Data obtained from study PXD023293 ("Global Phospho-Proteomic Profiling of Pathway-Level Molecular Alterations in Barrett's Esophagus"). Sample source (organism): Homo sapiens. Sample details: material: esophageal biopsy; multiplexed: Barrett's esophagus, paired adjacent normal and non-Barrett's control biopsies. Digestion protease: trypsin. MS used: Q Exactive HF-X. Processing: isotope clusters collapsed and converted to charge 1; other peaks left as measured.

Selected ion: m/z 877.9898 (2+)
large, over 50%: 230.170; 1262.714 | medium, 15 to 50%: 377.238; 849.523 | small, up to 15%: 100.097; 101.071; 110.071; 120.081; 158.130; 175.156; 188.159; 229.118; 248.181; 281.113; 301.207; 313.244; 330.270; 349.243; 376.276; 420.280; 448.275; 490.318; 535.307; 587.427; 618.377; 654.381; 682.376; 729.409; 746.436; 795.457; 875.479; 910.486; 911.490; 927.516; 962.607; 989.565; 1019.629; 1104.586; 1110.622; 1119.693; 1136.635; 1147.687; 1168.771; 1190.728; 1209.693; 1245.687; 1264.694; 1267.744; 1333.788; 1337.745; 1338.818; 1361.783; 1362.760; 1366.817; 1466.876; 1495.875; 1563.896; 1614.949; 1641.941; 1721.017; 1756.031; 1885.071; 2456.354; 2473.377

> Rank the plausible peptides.
[+229.1629]-K[+229.1629]FDLGQDVIDF [secure]

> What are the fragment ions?
101.071 = Imm-Q, 120.081 = Imm-F, 230.170 = whole tag, 281.113 = y2, 587.427 = b1, 795.457 = b10^2, 849.523 = b3, 962.607 = b4, 1019.629 = b5, 1119.693 = a6, 1147.687 = b6, 1245.687 = b7-NH3, 1262.714 = b7, 1333.788 = a8, 1361.783 = b8